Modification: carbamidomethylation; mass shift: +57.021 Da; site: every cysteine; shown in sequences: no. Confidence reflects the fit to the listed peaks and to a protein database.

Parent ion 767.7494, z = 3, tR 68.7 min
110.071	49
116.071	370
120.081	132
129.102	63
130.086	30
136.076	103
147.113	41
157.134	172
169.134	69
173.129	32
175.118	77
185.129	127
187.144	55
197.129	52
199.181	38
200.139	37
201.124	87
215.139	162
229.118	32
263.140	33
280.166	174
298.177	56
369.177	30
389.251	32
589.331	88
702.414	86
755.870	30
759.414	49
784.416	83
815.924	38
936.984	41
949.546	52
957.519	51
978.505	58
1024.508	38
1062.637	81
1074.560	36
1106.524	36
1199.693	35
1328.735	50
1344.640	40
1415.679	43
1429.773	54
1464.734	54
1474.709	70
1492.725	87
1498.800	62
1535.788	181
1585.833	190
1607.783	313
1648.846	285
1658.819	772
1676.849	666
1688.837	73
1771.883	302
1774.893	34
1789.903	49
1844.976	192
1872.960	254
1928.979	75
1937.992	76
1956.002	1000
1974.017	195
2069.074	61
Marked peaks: 116.071: y1, 215.139: y2, 185.129: b2, 949.546: b10, 1062.637: b11, 1199.693: b12, 1328.735: b13, 1429.773: b14, 1676.849: b16, 1872.960: b18, 936.984: b18(2+), 1974.017: b19, 197.129: y2-H2O, 1928.979: y18-H2O, 1498.800: b15-H2O, 1658.819: b16-H2O, 1956.002: b19-H2O, 978.505: b19-H2O(2+), 2069.074: b20-H2O, 157.134: a2, 1648.846: a16, 1844.976: a18, 173.129: internal-VT-CO, 201.124: internal-VT, 280.166: internal-PVT-H2O, 298.177: internal-PVT, 110.071: imm. H
Likeliest peptide: AILGSVATHVLHETSCPVTIVP
Est. probability: 99%
Error: +2.8 ppm; Bond coverage: 11 of 21; Measured neutral mass: 2300.226 Da

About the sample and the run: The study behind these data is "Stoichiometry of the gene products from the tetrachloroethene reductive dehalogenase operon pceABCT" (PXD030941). Cleaved with trypsin. What were the spectra measured on? Orbitrap Exploris 480.